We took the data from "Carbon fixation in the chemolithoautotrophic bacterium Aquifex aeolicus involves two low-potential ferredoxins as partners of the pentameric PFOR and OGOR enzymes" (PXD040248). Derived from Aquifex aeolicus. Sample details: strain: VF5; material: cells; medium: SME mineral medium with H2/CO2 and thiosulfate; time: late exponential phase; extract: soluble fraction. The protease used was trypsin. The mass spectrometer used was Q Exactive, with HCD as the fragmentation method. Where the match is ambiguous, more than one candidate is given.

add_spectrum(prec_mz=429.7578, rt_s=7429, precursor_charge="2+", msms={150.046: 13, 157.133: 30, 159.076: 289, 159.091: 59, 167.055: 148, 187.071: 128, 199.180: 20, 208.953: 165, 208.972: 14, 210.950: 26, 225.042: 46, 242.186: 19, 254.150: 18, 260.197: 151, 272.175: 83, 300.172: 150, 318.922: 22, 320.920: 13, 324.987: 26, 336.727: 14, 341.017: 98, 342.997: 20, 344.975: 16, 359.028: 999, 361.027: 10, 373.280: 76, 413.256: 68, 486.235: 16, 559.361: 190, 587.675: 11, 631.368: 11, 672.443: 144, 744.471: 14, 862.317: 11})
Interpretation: DALWILK
Est. probability: 98%
Modifications: none | Calculated monoisotopic mass: 857.5011 Da | Cleavages seen: 4 of 6 | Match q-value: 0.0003 | Organism: Aquifex aeolicus | Observed mass: 857.501 Da
Peak identities: 159.076 a2, 159.091 immonium W, 187.071 b2, 242.186 y2-H2O, 260.197 y2, 336.727 y5++, 373.280 y3, 413.256 int(LWI), 486.235 b4, 559.361 y4, 672.443 y5